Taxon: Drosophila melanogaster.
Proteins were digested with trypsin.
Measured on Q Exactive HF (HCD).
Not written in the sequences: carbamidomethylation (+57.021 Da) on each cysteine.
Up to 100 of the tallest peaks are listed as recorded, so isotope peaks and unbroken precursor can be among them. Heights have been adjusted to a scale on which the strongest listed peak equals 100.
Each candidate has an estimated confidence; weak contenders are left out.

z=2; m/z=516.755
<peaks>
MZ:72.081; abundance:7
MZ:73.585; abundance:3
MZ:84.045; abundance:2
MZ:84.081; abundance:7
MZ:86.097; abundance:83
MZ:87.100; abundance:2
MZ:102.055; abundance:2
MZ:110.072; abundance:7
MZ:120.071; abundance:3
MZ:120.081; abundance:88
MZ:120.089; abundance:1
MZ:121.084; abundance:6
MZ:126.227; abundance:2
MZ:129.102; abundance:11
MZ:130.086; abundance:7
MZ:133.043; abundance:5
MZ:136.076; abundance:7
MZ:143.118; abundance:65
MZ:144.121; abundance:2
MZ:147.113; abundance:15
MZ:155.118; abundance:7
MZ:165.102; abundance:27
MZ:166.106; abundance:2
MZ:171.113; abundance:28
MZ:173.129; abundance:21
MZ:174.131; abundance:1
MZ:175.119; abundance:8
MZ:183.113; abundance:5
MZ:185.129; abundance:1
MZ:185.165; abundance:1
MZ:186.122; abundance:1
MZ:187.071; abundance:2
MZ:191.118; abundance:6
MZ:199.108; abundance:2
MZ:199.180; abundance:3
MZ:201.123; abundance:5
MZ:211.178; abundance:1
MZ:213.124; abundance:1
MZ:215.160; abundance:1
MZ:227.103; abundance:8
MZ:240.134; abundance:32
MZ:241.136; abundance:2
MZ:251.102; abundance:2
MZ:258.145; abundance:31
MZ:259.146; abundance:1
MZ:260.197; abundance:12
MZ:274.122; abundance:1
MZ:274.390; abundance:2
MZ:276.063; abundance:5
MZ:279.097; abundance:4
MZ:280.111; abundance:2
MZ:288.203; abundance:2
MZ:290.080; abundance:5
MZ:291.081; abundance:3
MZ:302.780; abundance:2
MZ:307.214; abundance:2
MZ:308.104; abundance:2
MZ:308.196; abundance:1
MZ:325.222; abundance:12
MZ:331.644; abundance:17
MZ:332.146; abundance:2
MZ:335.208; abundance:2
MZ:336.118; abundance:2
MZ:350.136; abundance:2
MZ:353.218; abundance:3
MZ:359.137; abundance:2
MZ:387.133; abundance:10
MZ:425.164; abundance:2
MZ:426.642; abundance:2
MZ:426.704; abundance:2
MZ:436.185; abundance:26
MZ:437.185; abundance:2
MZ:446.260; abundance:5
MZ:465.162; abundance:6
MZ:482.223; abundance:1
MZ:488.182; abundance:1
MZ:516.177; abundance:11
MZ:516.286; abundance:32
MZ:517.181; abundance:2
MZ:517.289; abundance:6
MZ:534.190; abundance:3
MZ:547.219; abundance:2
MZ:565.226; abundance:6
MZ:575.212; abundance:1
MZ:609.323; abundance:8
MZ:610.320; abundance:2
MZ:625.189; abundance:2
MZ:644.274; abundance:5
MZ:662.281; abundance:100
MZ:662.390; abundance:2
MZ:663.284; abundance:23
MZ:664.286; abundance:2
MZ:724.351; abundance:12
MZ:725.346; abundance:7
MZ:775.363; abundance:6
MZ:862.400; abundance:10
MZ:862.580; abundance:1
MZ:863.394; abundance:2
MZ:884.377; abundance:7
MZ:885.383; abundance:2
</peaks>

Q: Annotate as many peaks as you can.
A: 662.28: y5+, 86.10: imm. L/I, 143.12: a2+, 240.13: b3-H2O+, 258.15: b3+, 171.11: b2+, 436.19: y3+, 663.28: y5+ iso1, 173.13: int. LS-CO, 331.64: y5++, 147.11: y1+, 516.18: int. PECQ[Deamidated], 129.10: y1-H2O+, 387.13: int. PEC, 862.40: y7+, 227.10: int. PE, 84.08: imm. K-NH3, 130.09: y1-NH3+, 565.23: y4+, 775.36: y6+, 183.11: int. LS-H2O, 290.08: int. EC, 644.27: y5-H2O+, 201.12: int. LS, 133.04: imm. C(cam), 353.22: b4-H2O+, 517.18: int. PECQ[Deamidated] iso1, 664.29: y5+ iso2, 144.12: a2+ iso1, 87.10: imm. L/I iso1, 241.14: b3-H2O+ iso1, 84.05: imm. E-H2O, 547.22: y4-H2O+, 332.15: y5++ iso1, 199.11: int. PE-CO, 437.19: y3+ iso1, 102.06: imm. E, 174.13: int. LS-CO iso1, 259.15: b3+ iso1

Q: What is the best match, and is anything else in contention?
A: GLSIPECQ[Deamidated]K
Match confidence: very strong
Close rivals: none in contention

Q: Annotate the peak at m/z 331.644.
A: What appears at m/z 331.644 is y5++, namely the last 5 residues (PECQK), charge 2+.

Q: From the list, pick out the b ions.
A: b2 and b3.

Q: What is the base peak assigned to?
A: What appears at m/z 662.281 is y5+, namely the last 5 residues (PECQK), charge 1+.

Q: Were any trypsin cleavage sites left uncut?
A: None present.